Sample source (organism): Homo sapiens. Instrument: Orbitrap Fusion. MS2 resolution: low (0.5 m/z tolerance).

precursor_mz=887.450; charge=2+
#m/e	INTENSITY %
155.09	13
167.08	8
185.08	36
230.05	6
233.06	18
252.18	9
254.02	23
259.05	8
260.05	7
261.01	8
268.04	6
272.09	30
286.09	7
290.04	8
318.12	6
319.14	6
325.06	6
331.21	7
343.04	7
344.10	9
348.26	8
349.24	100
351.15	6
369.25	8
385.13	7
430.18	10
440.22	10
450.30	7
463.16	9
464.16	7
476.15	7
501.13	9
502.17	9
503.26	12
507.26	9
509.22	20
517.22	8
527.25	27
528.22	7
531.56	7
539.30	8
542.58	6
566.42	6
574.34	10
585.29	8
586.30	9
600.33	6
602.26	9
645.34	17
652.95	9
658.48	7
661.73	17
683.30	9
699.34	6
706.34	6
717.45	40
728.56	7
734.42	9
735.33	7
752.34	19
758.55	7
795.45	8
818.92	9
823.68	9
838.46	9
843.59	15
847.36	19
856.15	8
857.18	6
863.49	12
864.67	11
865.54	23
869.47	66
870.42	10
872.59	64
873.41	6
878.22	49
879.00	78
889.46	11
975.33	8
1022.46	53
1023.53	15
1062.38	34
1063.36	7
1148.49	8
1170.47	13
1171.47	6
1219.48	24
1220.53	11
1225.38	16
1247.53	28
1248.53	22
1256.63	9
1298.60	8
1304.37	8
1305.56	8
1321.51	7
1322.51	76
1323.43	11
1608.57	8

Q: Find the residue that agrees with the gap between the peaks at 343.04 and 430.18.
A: That is a gap of 87.14, so it matches serine (S) (residue mass 87.03).

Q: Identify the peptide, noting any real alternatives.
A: {"SPSWQR[+10.0083]PNQGVPSTGR[+10.0083]": "almost certain"}

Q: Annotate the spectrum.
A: {"b2-H2O or y1-H2O": 167.08, "y1 or b2": 185.08, "b3-H2O": 254.02, "b3": 272.09, "y3-H2O": 325.06, "y3": 343.04, "y4": 430.18, "b4-H2O": 440.22, "y9²⁺": 463.16, "y5-H2O": 509.22, "y5": 527.25, "y5 isotope": 528.22, "b5": 586.30, "y7": 683.30, "b6-H2O": 734.42, "b6": 752.34, "y14²⁺ or b15²⁺": 795.45, "parent-H2O²⁺": 878.22, "y10": 1022.46, "y10 isotope": 1023.53, "b10": 1148.49, "b11": 1247.53, "b11 isotope": 1248.53}

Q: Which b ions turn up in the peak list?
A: b3, b5, b6, b10 and b11.